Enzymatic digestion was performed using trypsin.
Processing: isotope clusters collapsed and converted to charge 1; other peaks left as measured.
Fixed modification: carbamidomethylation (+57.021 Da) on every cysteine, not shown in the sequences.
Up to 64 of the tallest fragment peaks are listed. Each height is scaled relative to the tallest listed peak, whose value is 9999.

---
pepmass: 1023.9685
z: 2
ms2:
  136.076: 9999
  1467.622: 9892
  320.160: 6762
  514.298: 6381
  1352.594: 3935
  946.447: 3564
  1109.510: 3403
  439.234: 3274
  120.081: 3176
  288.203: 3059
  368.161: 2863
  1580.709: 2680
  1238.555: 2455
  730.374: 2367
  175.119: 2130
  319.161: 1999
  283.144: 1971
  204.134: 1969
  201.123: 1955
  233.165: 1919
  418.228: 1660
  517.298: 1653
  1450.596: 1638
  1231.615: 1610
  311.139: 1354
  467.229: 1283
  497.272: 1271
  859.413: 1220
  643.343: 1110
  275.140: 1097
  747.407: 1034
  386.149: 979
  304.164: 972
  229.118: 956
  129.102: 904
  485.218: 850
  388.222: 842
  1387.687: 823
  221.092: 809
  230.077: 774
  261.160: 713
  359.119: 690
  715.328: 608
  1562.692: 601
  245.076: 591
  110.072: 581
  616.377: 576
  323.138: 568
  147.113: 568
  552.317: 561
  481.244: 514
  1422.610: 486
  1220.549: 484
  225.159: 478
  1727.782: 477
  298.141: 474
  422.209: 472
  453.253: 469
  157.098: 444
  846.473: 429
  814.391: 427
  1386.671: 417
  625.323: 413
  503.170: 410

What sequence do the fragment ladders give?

With m/z 1023.9685 and charge 2+, the precursor has a neutral mass of 2045.922 Da.

y series, reading in from the C-terminus, initial value water plus a proton (19.018):
y1 175.119: +156.101 = R
y2 288.203: +113.084 = L/I
y4 514.298: +226.095 = a gap, perhaps E + P
y5 643.343: +129.045 = E
y6 730.374: +87.031 = S
y7 859.413: +129.039 = E
y8 946.447: +87.034 = S
y9 1109.510: +163.063 = Y
y10 1238.555: +129.045 = E
y11 1352.594: +114.039 = N
y12 1467.622: +115.028 = possibly D
y13 1580.709: +113.087 = L/I
y14 1727.782: +147.073 = F
Remainder from the last y ion to MH+: 319.15 = a gap, perhaps R + Y

The b series is read from the N-terminus and starts from a proton (1.007):
b(n) 157.098: +156.091 = a gap, perhaps R, or G + V
b(n) 320.160: +163.062 = Y
b(n) 467.229: +147.069 = F

Result: <156.091>YFL<115.028>NEYSESE<226.095>LR, incomplete where a mass is shown. Mass does not tell L from I, so L stands for either.

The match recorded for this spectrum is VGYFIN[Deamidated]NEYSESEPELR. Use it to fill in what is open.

- VG: calculated 156.090, observed 156.091
- N[Deamidated]: calculated 115.027, observed 115.028
- PE: calculated 226.095, observed 226.095
Whole peptide: calculated 2045.922 Da, measured 2045.922.

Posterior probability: 98%
Assigned peaks:
F immonium: 120.081
a2: 129.102
Y immonium: 136.076
b2: 157.098
y1: 175.119
internal-IN[Deamidated]-CO: 201.123
internal-GY: 221.092
internal-IN[Deamidated]: 229.118
internal-N[Deamidated]N: 230.077
internal-FI-CO: 233.165
internal-FI: 261.160
internal-YF-CO: 283.144
y2: 288.203
internal-YF: 311.139
b3: 320.160
internal-N[Deamidated]NE: 359.119
internal-GYF: 368.161
a4: 439.234
b4: 467.229
internal-GYFI: 481.244
y4-NH3: 497.272
y4: 514.298
y5: 643.343
y6: 730.374
y7: 859.413
y8: 946.447
y9: 1109.510
y10-H2O: 1220.549
y10: 1238.555
y11: 1352.594
y12-NH3: 1450.596
y12: 1467.622
y13-H2O: 1562.692
y13: 1580.709
y14: 1727.782